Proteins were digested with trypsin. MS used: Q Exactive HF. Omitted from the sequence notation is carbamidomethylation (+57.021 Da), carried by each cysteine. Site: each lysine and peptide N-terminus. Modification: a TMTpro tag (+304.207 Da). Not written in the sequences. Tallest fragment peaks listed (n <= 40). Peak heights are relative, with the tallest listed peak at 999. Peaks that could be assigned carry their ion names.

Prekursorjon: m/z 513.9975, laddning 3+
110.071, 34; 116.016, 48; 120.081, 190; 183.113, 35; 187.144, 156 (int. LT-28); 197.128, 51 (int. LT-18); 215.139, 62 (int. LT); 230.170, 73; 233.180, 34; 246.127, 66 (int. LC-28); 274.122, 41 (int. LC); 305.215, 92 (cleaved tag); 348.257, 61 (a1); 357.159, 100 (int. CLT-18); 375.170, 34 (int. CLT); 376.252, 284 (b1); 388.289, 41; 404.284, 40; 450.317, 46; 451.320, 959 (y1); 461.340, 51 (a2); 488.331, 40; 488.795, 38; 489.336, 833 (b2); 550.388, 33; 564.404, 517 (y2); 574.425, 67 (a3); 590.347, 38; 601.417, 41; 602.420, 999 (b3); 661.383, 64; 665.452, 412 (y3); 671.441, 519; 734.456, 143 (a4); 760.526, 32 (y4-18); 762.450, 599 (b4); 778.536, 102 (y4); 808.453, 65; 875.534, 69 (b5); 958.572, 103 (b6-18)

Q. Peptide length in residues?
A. Its length is 8 residues.

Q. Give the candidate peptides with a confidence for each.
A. ALLCLTLK
Conf.: 99%